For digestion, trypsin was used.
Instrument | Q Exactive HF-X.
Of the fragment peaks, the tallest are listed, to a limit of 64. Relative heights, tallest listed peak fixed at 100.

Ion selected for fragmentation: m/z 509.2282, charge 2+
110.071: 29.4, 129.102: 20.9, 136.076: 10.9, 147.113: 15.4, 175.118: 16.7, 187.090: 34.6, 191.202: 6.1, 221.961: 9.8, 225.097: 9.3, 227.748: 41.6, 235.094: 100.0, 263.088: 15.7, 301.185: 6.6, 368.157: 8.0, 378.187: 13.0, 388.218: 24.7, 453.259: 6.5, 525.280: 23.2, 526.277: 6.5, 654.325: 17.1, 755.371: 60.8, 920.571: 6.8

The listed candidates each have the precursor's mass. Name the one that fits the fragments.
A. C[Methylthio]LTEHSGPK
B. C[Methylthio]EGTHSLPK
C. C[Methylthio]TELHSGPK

Candidate A, C[Methylthio]LTEHSGPK.

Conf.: near certain, 99%
What each peak is:
a(2) 235.094
y(7) 755.371
immonium H 110.071
y(4) 388.218
y(5) 525.280
y(1)-H2O 129.102
y(6) 654.325
b(2) 263.088
y(1) 147.113
y(7)^2 378.187
int. HS 225.097
int. TEH 368.157
y(3) 301.185